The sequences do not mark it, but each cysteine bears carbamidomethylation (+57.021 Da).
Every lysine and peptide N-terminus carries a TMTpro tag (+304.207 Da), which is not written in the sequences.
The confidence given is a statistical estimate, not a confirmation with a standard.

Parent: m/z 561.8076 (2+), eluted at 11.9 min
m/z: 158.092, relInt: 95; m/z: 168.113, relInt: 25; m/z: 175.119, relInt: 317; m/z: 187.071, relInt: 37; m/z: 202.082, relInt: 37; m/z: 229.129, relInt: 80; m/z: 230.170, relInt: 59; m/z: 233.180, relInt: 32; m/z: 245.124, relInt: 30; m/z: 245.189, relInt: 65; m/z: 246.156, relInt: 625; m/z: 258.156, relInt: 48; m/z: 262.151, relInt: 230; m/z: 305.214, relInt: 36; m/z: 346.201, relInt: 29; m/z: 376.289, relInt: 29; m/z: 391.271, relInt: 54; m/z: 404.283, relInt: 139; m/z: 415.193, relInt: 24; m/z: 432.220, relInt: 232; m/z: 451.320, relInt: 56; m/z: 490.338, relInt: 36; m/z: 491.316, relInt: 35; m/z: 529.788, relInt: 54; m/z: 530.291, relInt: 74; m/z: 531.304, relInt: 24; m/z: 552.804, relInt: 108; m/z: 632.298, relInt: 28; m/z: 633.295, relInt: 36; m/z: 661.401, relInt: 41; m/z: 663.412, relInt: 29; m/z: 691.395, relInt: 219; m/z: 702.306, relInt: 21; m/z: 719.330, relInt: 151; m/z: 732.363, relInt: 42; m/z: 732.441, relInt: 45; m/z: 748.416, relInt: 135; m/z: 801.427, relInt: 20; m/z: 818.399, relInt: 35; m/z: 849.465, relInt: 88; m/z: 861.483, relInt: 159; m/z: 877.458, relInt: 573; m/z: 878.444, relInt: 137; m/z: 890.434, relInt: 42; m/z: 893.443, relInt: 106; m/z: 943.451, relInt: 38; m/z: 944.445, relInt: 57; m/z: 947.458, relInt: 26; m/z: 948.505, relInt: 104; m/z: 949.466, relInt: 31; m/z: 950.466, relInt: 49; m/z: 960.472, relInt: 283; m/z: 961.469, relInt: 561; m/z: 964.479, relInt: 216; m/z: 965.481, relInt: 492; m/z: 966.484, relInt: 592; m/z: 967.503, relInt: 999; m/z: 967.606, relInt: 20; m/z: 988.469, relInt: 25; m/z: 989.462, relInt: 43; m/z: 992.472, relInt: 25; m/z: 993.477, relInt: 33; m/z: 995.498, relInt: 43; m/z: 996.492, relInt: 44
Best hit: VSAEGEAR
Probability: 0.99
Chemical formula: C40[13C]7H80N12[15N]2O17; Monoisotopic mass: 1121.6001 Da; Precursor error: +0.4 ppm; Matched intensity: 36%; Neutral mass: 1121.601 Da; Residues whose order the peaks leave open: A3-E4
Fragment assignments:
* 175.119 = y1
* 246.156 = y2
* 432.220 = y4
* 632.298 = y6
* 719.330 = y7
* 404.283 = b1
* 491.316 = b2
* 691.395 = b4
* 748.416 = b5
* 877.458 = b6
* 158.092 = y1-17
* 229.129 = y2-17
* 415.193 = y4-17
* 702.306 = y7-17
* 376.289 = a1
* 849.465 = a6
* 552.804 = prec-18^2
* 305.214 = cleaved tag

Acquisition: Sample: Mus musculus. Conditions of this sample: extract: streptavidin-enriched biotinylated proteins; fraction: fraction 2. Digest: trypsin. Frag. method: HCD.